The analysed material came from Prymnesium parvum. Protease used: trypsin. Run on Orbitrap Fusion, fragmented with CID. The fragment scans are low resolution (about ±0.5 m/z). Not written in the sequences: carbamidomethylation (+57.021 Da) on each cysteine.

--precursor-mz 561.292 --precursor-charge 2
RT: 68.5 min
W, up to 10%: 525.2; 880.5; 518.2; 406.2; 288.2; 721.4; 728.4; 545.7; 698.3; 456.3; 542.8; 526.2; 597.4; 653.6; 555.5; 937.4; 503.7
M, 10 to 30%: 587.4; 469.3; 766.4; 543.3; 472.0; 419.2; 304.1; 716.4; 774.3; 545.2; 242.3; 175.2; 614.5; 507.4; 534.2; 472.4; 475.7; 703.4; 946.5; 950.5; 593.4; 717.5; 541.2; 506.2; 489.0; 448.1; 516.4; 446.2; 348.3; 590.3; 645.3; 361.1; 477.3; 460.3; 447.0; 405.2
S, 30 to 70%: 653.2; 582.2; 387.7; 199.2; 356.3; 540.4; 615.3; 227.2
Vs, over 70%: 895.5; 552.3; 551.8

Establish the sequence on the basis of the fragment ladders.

Precursor m/z 561.292 at 2+ works out to 1120.569 Da neutral mass.

In the y series, reading runs from the C-terminus and begins at water plus a proton (19.018):
y1 175.2: +156.2 = R
y2 304.1: +128.9 = E
y3 419.2: +115.1 = D
y4 582.2: +163.0 = Y
y5 653.2: +71.0 = A
y6 766.4: +113.2 = L/I
y7 895.5: +129.1 = E
Difference between MH+ and the last y ion: 226.1 = possibly E + P, or L/I + L/I

b series from the N-terminal end, starting value H+ (1.007):
b2 227.2: +226.2 = possibly E + P, or L/I + L/I
b3 356.3: +129.1 = E
b4 469.3: +113.0 = L/I
b5 540.4: +71.1 = A
b6 703.4: +163.0 = Y
Delta mass, final b ion to full peptide (MH+ minus water): 400.2 = a gap (residues unknown)

Putting the steps together: [226.2]ELAYDER. This is not a full sequence. I and L are not distinguished.

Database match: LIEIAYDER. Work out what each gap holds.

226.2: LI, 226.168 by calculation
Total: 1120.576 Da calculated, 1120.569 Da from the precursor.

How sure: very high, 99%
Assignments: y1 = 175.2, a2 = 199.2, b2 = 227.2, y2 = 304.1, b3 = 356.3, y3 = 419.2, b4 = 469.3, b5 = 540.4, b5 isotope = 541.2, precursor-H2O^2 = 552.3, y4 = 582.2, y5 = 653.2, b6 = 703.4, y6 = 766.4, y7 = 895.5